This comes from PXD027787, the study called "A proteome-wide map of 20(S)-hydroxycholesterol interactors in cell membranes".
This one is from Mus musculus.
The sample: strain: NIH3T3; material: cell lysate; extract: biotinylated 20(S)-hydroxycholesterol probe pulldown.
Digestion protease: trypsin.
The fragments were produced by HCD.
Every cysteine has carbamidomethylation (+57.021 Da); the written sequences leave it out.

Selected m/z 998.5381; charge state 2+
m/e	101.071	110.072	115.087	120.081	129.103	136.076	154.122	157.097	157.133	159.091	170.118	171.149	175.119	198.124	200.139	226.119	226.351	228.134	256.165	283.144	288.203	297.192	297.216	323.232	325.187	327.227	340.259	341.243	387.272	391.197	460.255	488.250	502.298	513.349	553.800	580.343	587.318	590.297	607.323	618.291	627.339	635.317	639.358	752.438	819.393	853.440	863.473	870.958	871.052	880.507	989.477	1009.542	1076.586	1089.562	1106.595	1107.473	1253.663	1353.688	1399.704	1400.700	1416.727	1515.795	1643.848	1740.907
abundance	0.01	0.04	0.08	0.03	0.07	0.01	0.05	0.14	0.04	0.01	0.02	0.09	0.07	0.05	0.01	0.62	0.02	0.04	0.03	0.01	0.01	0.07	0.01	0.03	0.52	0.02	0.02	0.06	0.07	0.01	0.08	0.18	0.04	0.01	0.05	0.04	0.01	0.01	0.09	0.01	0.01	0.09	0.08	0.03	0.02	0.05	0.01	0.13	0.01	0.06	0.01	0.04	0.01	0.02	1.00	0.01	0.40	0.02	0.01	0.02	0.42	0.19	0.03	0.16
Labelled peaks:
175.12 y_1 +R
288.20 y_2 +I
387.27 y_3 +V
502.30 y_4 +D
639.36 y_5 +H
752.44 y_6 +I
880.51 y_7 +Q
1009.54 y_8 +E
1106.60 y_9 +P
553.80 y_9^2
1253.66 y_10 +F
627.34 y_10^2
1416.73 y_11 +Y
1515.80 y_12 +V
1643.85 y_13 +Q
1740.91 y_14 +P
870.96 y_14^2
157.10 b_1 +[Carbamyl]-L
256.17 b_2 +V
580.34 b_5 +PQV
863.47 y_7-NH3
1089.56 y_9-NH3
1399.70 y_11-NH3
129.10 a_1
198.12 int. PQ-CO
200.14 int. QV-CO
226.12 int. PQ
228.13 int. QV
325.19 int. VPQ
391.20 int. QVY
488.25 int. PQVY
635.32 int. PQVYF
101.07 imm. Q
110.07 imm. H
120.08 imm. F
136.08 imm. Y
1400.70 y_11-NH3 M+1
Best candidate: [Carbamyl]-LVPQVYFPEQIHDVIR
Estimated confidence: 90%
Also possible: nothing close
PTMs: carbamylation on the N-terminus
Theoretical neutral mass: 1995.0578 Da
Precursor error: +1.9 ppm
Matched intensity: 84%
Bonds covered: 15 of 15
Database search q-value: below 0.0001
Protein match: Neutral cholesterol ester hydrolase 1 (Nceh1, Q8BLF1)
Protein's organism: Mus musculus
Precursor neutral mass: 1995.062 Da